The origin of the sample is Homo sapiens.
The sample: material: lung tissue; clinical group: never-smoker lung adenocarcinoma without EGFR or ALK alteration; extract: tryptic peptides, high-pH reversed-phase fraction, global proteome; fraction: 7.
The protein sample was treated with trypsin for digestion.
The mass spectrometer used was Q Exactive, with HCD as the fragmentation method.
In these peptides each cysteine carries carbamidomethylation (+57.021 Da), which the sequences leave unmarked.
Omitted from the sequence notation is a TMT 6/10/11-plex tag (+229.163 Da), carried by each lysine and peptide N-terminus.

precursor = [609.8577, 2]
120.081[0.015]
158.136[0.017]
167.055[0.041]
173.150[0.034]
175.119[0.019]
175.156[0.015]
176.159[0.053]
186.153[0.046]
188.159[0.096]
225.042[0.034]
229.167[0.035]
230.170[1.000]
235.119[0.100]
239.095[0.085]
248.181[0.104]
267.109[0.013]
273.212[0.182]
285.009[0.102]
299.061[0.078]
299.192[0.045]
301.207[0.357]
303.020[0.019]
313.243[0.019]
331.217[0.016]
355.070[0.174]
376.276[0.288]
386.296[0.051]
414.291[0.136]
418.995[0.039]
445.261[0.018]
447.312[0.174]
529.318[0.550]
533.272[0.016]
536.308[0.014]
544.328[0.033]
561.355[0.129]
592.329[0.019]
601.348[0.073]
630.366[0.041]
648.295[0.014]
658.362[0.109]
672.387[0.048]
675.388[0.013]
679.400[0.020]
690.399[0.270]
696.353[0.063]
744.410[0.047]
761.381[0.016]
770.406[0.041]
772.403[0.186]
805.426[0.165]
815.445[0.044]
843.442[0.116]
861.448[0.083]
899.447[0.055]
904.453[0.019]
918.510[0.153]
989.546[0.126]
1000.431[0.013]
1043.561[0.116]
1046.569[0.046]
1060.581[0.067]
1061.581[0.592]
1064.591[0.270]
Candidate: ALDENAK
How sure: firm
Modified residues: only the fixed ones | Theoretical neutral mass: 1217.7021 Da | Precursor mass error: -1.1 ppm | Matched intensity: 60% | Protein: Shootin-1 (SHTN1, A0MZ66) | Location: 265-271 | Protein's organism: Homo sapiens | Measured neutral mass: 1217.701 Da
Ion assignments: {"230.170": "intact tag", "273.212": "a1+", "301.207": "b1+", "376.276": "y1+", "386.296": "a2+", "414.291": "b2+", "447.312": "y2+", "529.318": "b3+", "544.328": "y3-NH3+", "561.355": "y3+", "601.348": "prec-NH3++", "630.366": "a4+", "658.362": "b4+", "672.387": "y4-H2O+", "690.399": "y4+", "744.410": "a5+", "772.403": "b5+", "805.426": "y5+", "815.445": "a6+", "843.442": "b6+", "918.510": "y6+"}